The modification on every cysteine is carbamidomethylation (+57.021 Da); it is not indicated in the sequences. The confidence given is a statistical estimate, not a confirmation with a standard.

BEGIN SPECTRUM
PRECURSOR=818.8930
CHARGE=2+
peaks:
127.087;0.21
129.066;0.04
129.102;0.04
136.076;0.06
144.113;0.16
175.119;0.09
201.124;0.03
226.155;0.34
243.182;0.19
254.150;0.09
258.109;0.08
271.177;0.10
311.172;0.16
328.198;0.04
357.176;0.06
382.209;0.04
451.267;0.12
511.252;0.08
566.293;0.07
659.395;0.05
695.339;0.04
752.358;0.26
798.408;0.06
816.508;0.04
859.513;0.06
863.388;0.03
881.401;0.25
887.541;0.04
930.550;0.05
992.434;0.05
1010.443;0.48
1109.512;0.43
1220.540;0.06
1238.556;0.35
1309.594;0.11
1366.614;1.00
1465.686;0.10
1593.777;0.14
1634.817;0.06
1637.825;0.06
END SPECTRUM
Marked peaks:
175.119  y1 +R
451.267  y3 +YI
566.293  y4 +D
695.339  y5 +E
752.358  y6 +G
881.401  y7 +E
1010.443  y8 +E
1109.512  y9 +V
1238.556  y10 +E
1309.594  y11 +A
1366.614  y12 +G
1465.686  y13 +V
271.177  b2 +K(+43.01)V
328.198  b3 +G
863.388  y7-H2O
992.434  y8-H2O
1220.540  y10-H2O
254.150  b2-NH3
311.172  b3-NH3
382.209  b4-NH3
511.252  b5-NH3
144.113  a1
243.182  a2
129.066  GA internal
258.109  GAE internal
357.176  VGAE internal
136.076  Y immonium
Best candidate: K(+43.01)VGAEVEEGEDYIR (80%) / (+43.01)-KVGAEVEEGEDYIR (10%)
These differ only in where the modification sits.
Organism: Enterobacter cloacae

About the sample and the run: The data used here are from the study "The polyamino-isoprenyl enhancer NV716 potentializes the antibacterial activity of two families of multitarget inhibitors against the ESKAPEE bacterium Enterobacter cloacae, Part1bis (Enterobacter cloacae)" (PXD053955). The material is from Enterobacter cloacae. Sample details: strain: ATCC 23355; material: cell lysate; extract: streptavidin enrichment of click-labelled proteins. The protease used was trypsin. The data come from Q Exactive Plus. The software merged each recognised isotope cluster into one peak at charge 1.